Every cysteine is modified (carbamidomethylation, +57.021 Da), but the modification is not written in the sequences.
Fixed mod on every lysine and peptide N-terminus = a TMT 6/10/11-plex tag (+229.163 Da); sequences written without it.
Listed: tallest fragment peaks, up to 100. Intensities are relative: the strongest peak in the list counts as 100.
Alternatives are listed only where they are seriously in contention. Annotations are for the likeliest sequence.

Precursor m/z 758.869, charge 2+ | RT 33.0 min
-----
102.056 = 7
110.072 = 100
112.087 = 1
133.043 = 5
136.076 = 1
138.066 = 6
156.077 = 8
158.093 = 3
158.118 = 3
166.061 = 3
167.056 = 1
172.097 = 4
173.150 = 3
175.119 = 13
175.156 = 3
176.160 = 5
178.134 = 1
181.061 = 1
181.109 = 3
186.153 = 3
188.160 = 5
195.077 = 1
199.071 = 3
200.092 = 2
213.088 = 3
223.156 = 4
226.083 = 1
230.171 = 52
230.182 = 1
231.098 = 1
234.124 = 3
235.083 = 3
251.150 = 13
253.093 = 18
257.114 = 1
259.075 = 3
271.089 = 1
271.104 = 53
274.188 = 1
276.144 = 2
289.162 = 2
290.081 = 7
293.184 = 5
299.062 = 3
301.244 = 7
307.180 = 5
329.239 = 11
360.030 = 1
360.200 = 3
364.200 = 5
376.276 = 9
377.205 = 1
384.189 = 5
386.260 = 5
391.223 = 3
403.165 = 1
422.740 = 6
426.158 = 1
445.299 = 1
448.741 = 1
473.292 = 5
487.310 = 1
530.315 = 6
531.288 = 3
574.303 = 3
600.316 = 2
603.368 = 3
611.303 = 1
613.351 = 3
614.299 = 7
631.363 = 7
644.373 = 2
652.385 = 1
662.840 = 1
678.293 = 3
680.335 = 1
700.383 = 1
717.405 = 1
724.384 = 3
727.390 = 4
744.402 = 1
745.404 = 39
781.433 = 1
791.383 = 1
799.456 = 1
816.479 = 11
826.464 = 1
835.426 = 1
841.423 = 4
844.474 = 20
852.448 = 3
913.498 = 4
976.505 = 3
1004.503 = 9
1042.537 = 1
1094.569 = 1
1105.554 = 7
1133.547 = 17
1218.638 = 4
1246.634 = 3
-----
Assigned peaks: y2 +HD (271.104), y3 +L (384.189), b1 +V (329.239), b2 +G (386.260), b3 +S (473.292), b4 +G (530.315), b5 +T (631.363), b6 +N (745.404), b7 +V (844.474), b8 +C (1004.503), b9 +E (1133.547), b10 +L (1246.634), y2-H2O (253.093), b5-H2O (613.351), b6-H2O (727.390), b7-H2O (826.464), a1 (301.244), a3 (445.299), a5 (603.368), a7 (816.479), a8 (976.505), a9 (1105.554), a10 (1218.638), LH-CO internal (223.156), LH internal (251.150), CE internal (290.081), CEL internal (403.165), immonium E (102.056), immonium H (110.072), immonium C(cam) (133.043), whole tag (230.171)
Putative peptide: VGSGTNVCELHD
Match probability: 0.99
Also possible: none close
Mods: only the fixed ones
Elemental formula: C59[13C]4H102N17[15N]O23S
Matched intensity: 70%
Species: Mus musculus
Precursor neutral mass: 1515.723 Da
Order taken from the database: H11-D12

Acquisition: Organism: Mus musculus. Recorded for this sample: strain: C57BL/6 background; material: tibialis anterior muscle; health: mixed: healthy and Duchenne muscular dystrophy models; time: 16 weeks of age; multiplexed genotypes: wild type, mdx, mdx52 (3 mice each); fraction: IEF fraction 48. Digested with trypsin. For these measurements the instrument was Q Exactive and fragmentation was done by HCD.